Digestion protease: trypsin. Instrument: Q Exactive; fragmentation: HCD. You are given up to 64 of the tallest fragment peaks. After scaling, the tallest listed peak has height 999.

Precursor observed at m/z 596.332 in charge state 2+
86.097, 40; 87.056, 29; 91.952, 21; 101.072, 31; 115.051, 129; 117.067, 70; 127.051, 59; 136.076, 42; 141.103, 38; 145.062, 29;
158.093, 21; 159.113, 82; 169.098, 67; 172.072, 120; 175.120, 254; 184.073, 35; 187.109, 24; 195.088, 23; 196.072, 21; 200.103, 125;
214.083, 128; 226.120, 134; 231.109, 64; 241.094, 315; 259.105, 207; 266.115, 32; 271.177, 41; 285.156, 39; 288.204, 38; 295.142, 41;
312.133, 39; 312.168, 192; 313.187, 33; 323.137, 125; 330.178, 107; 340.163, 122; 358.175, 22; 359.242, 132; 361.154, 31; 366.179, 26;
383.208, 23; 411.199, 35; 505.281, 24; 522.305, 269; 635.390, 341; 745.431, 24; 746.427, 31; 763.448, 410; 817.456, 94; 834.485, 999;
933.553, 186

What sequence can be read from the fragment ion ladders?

Neutral precursor mass: 1190.649 Da, from m/z 596.332 at charge 2+.

The y ladder begins at 19.018 (water plus a proton) and is read from the C-terminus:
y1 175.120: +156.102 = R
y2 288.204: +113.084 = L/I
y3 359.242: +71.038 = A
y4 522.305: +163.063 = Y
y5 635.390: +113.085 = L/I
y6 763.448: +128.058 = Q
y7 834.485: +71.037 = A
y8 933.553: +99.068 = V
Intact peptide (MH+) less the final y ion: 258.10 = a mass that would fit E + E

b fragments, read from the N-terminus, starting with one proton (1.007):
b ion 115.051: +114.044 = a mass that would fit N, or G + G
b ion 172.072: +57.021 = G
b ion 259.105: +87.033 = S
b ion 358.175: +99.070 = V

That gives {114.044}GSVAQLYALR; these steps do not settle the rest. Mass does not tell L from I, so L stands for either.

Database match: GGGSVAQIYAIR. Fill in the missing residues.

114.044 Da is GG, whose residues add up to 114.043.
The whole peptide comes to 1190.641 Da, against 1190.649 measured.

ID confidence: near certain
Labelled peaks:
86.10 → immonium L/I
87.06 → a2
101.07 → immonium Q
115.05 → b2
117.07 → internal GS-CO
127.05 → internal GS-H2O
136.08 → immonium Y
145.06 → internal GS
158.09 → y1-NH3
159.11 → internal SV-CO
169.10 → internal SV-H2O
172.07 → b3
175.12 → y1
187.11 → internal SV
200.10 → internal AQ
231.11 → a4
241.09 → b4-H2O
259.11 → b4
271.18 → y2-NH3
288.20 → y2
313.19 → internal AQI
330.18 → a5
340.16 → b5-H2O
358.18 → b5
359.24 → y3
411.20 → b6-H2O
505.28 → y4-NH3
522.31 → y4
635.39 → y5
746.43 → y6-NH3
763.45 → y6
817.46 → y7-NH3
834.49 → y7
933.55 → y8